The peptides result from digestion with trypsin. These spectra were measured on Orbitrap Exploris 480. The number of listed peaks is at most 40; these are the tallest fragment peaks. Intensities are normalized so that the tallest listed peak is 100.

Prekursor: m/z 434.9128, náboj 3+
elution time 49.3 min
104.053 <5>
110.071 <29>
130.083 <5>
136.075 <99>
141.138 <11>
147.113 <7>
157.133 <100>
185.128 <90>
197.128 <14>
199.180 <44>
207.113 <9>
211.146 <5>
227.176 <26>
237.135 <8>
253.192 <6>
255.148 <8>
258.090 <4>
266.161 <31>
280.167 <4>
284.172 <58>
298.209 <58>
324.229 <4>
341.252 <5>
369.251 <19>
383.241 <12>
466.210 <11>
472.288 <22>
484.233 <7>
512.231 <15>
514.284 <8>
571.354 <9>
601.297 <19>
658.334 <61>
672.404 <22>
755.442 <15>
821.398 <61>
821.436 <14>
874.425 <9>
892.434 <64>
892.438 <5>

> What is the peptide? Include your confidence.
IALLAYGSMVHK
Certainty: 99%
Competing matches: none found

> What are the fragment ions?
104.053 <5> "immonium M"
110.071 <29> "immonium H"
130.083 <5> "?"
136.075 <99> "immonium Y"
141.138 <11> "?"
147.113 <7> "y1+"
157.133 <100> "a2+"
185.128 <90> "b2+"
197.128 <14> "?"
199.180 <44> "int(LL-CO)"
207.113 <9> "?"
211.146 <5> "?"
227.176 <26> "int(LL)"
237.135 <8> "int(VH)"
253.192 <6> "?"
255.148 <8> "?"
258.090 <4> "?"
266.161 <31> "y2-H2O+"
280.167 <4> "?"
284.172 <58> "y2+"
298.209 <58> "b3+"
324.229 <4> "?"
341.252 <5> "?"
369.251 <19> "int(ALLA)"
383.241 <12> "y3+"
466.210 <11> "?"
472.288 <22> "?"
484.233 <7> "?"
512.231 <15> "?"
514.284 <8> "y4+"
571.354 <9> "?"
601.297 <19> "?"
658.334 <61> "y6+"
672.404 <22> "?"
755.442 <15> "?"
821.398 <61> "y7+"
821.436 <14> "?"
874.425 <9> "y8-H2O+"
892.434 <64> "y8+"
892.438 <5> "?"

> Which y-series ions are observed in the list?
y1, y2, y3, y4, y6, y7 and y8.

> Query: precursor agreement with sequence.
The calculated value is m/z 434.9128, and the resulting error is 0.0 ppm.

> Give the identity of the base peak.
m/z 157.133: a2+, the first 2 residues (IA), charge 1+, minus CO.

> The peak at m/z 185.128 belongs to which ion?
m/z 185.128 is labelled b2+, which refers to the first 2 residues (IA), charge 1+.